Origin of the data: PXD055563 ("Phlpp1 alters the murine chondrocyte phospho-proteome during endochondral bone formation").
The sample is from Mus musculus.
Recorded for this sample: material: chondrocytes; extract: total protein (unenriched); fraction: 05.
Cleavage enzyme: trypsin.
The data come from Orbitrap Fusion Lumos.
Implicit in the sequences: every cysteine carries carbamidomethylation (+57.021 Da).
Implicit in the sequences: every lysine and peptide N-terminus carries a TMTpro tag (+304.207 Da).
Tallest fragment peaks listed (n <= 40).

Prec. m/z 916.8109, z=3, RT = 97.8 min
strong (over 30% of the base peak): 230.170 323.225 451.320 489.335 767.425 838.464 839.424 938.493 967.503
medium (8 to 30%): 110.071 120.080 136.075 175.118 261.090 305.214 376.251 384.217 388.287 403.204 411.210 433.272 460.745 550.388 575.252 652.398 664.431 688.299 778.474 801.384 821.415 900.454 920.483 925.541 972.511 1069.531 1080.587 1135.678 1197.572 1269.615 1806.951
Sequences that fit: {"QSSMTVMEAQESPLFNNVK": "99%"}
Molecular formula: C106[13C]14H196N26[15N]4O38S2
Monoisotopic mass: 2747.4119 Da
Share of listed intensity explained: 38%
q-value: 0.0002
Protein match: Vacuolar protein-sorting-associated protein 25 (Vps25, Q9CQ80)
Residues: 46-64
Ion assignments: 120.080 = F immonium; 261.090 = internal ME; 305.214 = cleaved tag; 433.272 = b1; 451.320 = y1; 550.388 = y2; 664.431 = y3; 778.474 = y4; 821.415 = b5-H2O; 839.424 = b5; 920.483 = b6-H2O; 925.541 = y5; 938.493 = b6; 1069.531 = b7; 1135.678 = y7; 1269.615 = b9